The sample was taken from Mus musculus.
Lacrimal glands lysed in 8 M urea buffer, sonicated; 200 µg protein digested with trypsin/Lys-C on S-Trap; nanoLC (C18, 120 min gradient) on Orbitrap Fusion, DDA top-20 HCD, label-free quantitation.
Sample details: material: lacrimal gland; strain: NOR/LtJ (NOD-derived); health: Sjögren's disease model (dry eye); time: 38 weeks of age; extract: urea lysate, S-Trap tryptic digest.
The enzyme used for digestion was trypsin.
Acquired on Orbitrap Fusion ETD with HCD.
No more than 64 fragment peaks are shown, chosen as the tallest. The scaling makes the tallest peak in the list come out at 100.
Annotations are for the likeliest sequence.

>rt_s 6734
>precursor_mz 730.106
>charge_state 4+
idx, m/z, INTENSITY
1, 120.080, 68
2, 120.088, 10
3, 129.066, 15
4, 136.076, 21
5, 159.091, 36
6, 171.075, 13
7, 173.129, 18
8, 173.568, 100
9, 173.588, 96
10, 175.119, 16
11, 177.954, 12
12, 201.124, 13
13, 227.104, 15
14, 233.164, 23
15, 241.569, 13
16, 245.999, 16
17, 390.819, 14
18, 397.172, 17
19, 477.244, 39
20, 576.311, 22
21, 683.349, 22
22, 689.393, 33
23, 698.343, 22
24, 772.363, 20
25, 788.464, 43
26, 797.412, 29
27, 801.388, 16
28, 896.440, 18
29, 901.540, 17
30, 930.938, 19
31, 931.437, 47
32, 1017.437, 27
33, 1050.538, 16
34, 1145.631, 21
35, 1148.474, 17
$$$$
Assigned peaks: 175.119 (y(1) +R), 1017.437 (y(7)), 1148.474 (y(8) +M), 801.388 (y(12)++), 930.938 (y(15)++ +GDS), 698.343 (b(6)), 797.412 (b(7) +V), 772.363 (b(20)+++), 227.104 (b(2)-NH3), 120.080 (F immonium), 159.091 (W immonium)
Proposed sequence: DKEPEVVFIGDSLVQLMHQC(mmts)EIWR [probable, 90%]
Mods: methylthio (MMTS) blocking on C20
Molecular formula: C129H201N33O38S3
Theoretical neutral mass: 2916.3972 Da
Cleavages seen: 8 of 23
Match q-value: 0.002
Neutral mass: 2916.395 Da